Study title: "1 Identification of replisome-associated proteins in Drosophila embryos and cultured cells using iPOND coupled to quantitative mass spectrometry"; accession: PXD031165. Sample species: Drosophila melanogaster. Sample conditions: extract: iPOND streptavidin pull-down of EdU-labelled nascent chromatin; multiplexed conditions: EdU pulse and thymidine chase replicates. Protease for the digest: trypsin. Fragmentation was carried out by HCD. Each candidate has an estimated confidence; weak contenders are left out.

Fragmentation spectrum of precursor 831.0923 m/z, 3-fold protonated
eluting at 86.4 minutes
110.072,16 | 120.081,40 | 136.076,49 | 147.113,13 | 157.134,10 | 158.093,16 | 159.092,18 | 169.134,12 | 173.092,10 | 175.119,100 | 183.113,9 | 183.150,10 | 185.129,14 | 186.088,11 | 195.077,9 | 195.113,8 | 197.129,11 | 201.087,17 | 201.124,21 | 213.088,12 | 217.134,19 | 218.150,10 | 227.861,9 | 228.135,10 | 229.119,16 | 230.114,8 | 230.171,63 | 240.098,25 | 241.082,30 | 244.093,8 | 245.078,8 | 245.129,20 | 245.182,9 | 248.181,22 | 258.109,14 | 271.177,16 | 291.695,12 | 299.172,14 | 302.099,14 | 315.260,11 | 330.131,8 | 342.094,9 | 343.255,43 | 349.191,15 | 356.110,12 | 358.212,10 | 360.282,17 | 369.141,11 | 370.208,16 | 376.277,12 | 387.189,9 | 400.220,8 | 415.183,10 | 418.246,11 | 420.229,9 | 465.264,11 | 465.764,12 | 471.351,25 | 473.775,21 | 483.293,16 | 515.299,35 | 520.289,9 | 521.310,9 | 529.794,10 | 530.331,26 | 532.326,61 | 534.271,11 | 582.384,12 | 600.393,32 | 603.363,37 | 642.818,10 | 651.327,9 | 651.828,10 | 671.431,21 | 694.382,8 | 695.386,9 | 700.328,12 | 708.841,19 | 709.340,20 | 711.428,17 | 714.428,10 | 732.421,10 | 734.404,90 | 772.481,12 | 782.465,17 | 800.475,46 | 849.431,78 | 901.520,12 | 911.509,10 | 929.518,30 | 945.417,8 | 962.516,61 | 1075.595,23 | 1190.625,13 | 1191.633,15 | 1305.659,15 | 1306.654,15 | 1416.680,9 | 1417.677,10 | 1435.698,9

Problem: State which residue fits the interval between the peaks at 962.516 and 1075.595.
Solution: It works out to 113.079, which fits leucine or isoleucine (L/I) (residue mass 113.084).

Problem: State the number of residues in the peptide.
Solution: It has 19 residues.

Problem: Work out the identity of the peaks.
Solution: 175.12 y(1) +R | 532.33 y(4) +PFL | 603.36 y(5) +A | 734.40 y(6) +M | 849.43 y(7) +D | 962.52 y(8) +L | 1075.60 y(9) +L | 1190.63 y(10) +D | 1305.66 y(11) +D | 471.35 b(2) +LK(tmt) | 600.39 b(3) +E | 671.43 b(4) +A | 800.48 b(5) +E | 929.52 b(6) +E | 465.26 b(6)^2 | 651.33 b(9)^2 +QED | 1416.68 b(10) +D | 708.84 b(10)^2 | 158.09 y(1)-NH3 | 271.18 y(2)-NH3 | 418.25 y(3)-NH3 | 515.30 y(4)-NH3 | 529.79 y(9)-NH3^2 | 1417.68 y(12)-NH3 | 709.34 y(12)-NH3^2 | 582.38 b(3)-H2O | 291.70 b(3)-H2O^2 | 782.47 b(5)-H2O | 911.51 b(6)-H2O | 520.29 b(7)-H2O^2 | 642.82 b(9)-NH3^2 | 700.33 b(10)-NH3^2 | 772.48 a(5) | 901.52 a(6) | 173.09 internal EA-CO | 201.09 internal EA | 201.12 internal DL-CO | 217.13 internal PF-CO | 229.12 internal DL | 230.11 internal EQ-CO | 240.10 internal EQ-H2O | 245.08 internal ED | 245.13 internal PF | 258.11 internal EQ | 330.13 internal EAE | 358.21 internal PFL | 120.08 immonium F | 230.17 intact tag | 465.76 b(6)^2 M+1 | 651.83 b(9)^2 M+1 | 1191.63 y(10) M+1 | 1306.65 y(11) M+1

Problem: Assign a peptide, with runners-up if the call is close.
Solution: LK(tmt)EAEEQEDDLLDMAPFLR (very high, 99%)

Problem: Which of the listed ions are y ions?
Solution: y1, y4, y5, y6, y7, y8, y9, y10 and y11.